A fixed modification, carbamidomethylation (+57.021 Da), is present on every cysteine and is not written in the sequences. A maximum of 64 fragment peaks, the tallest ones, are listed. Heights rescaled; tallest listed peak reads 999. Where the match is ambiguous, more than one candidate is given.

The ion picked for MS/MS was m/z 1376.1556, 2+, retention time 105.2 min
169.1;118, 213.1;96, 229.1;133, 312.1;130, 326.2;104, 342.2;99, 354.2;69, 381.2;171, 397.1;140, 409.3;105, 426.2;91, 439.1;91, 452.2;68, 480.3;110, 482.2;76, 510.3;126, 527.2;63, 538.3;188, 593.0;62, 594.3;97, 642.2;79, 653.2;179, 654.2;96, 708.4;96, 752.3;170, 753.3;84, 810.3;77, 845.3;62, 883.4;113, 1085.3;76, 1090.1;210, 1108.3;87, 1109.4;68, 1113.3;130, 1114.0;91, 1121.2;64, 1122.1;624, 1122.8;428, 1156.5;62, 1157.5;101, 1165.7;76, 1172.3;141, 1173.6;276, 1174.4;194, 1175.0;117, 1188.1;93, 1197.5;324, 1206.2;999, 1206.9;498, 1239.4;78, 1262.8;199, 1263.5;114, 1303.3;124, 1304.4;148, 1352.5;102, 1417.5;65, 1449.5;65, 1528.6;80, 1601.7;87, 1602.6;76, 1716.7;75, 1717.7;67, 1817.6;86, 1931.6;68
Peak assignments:
mz,ion
229.1,b2
342.2,b3
409.3,y3
439.1,b4
482.2,a5
510.3,b5
538.3,y4
653.2,y5
654.2,y5 M+1
752.3,y6
753.3,y6 M+1
883.4,y7
1156.5,y9
1157.5,y20(2+)
1601.7,y13
1602.6,y13 M+1
Ranking:
#1 IDIPAPDVNTNGQIM[Oxidation]SWMVDEYVK: possible
#2 IDIPAPDVNTNGQIMSWM[Oxidation]VDEYVK: unlikely
Localization is not certain.
Observed mass: 2750.297 Da

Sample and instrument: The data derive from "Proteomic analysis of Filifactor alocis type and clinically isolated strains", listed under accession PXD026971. The origin of the sample is Filifactor alocis. The study compares the whole proteomes of a Filifactor alocis reference strain and nine clinical oral isolates by label-free quantification, in triplicate cultures per strain. Strains carrying the RTX toxin gene ftxA are compared with strains lacking it. Protease for the digest: trypsin. The spectra come from Orbitrap Fusion, and fragmentation was by HCD. Fragment masses are of low resolution, good to about 0.5 m/z.